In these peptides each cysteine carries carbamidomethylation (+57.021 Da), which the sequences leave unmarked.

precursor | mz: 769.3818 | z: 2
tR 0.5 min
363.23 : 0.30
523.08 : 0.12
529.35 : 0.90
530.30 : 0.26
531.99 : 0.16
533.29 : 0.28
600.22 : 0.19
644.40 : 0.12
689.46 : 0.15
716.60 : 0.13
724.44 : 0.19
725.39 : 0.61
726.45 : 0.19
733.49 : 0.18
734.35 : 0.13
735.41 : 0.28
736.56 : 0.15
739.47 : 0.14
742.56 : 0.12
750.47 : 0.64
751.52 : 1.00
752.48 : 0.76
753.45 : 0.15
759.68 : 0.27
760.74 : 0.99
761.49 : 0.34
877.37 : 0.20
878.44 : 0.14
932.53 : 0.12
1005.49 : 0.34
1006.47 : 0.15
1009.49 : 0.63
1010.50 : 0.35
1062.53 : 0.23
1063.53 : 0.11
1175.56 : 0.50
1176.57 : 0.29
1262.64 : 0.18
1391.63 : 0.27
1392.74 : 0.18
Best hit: RIGSDAYNQGLSEK - 0.99
Modifications: none
Chemical formula: C64H104N20O24
Calculated monoisotopic mass: 1536.7532 Da
Precursor mass error: -2.7 ppm
Bond coverage: 8 of 13
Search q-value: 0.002
Stretches of unproven order: R1-D5, Y7-N8
What each peak is: 363.23: y3, 533.29: y5, 1009.49: y9, 529.35: b5, 600.22: b6, 877.37: b8, 1005.49: b9, 1062.53: b10, 531.99: b10^2, 1175.56: b11, 1262.64: b12, 1391.63: b13, 644.40: y6-NH3, 735.41: a7, 760.74: precursor-H2O^2, 530.30: b5+i, 878.44: b8+i, 1006.47: b9+i, 1010.50: y9+i, 1063.53: b10+i, 1176.57: b11+i, 1392.74: b13+i

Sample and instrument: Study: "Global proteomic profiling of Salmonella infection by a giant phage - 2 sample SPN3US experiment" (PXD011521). Protein cleavage by trypsin. Instrument of acquisition: LTQ Orbitrap Velos. Fragments were measured at unit resolution, so match them within 0.5 m/z.